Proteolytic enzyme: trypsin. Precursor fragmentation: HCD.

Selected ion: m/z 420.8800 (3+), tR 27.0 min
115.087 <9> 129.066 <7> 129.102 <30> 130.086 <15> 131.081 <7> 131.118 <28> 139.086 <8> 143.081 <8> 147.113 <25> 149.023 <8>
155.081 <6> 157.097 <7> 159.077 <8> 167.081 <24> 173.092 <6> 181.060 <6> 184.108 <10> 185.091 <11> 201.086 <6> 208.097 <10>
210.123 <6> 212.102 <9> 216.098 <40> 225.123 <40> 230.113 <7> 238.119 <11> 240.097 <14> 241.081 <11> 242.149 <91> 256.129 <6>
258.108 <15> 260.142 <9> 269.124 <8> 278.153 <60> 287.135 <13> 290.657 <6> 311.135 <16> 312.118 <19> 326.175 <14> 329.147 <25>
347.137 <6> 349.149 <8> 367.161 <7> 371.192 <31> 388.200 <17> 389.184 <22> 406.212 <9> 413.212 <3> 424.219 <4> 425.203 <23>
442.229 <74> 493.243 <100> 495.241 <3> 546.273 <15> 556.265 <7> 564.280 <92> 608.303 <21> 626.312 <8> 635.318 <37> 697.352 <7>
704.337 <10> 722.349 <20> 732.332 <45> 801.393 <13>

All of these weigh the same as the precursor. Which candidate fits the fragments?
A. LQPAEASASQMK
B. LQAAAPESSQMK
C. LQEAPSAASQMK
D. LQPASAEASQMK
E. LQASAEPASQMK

LQEAPSAASQMK, listed as C.

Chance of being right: 99%
Fragment annotation:
147.113 y1
278.153 y2
406.212 y3
493.243 y4
564.280 y5
635.318 y6
722.349 y7
242.149 b2
371.192 b3
442.229 b4
626.312 b6
697.352 b7
129.102 y1-18
130.086 y1-17
260.142 y2-18
388.200 y3-18
389.184 y3-17
238.119 y4-18(2+)
546.273 y5-18
704.337 y7-18
801.393 y8-18
225.123 b2-17
424.219 b4-18
425.203 b4-17
608.303 b6-18
115.087 internal AA-28
131.081 internal SA-28
143.081 internal AA
157.097 internal PS-28
159.077 internal SA
167.081 internal PS-18
173.092 internal EA-28
185.091 internal PS
201.086 internal EA
212.102 internal SAA-18
216.098 internal SQ
230.113 internal SAA
240.097 internal QE-18
256.129 internal APS
258.108 internal QE
269.124 internal ASQ-18
287.135 internal ASQ
311.135 internal QEA-18
329.147 internal QEA
347.137 internal SQM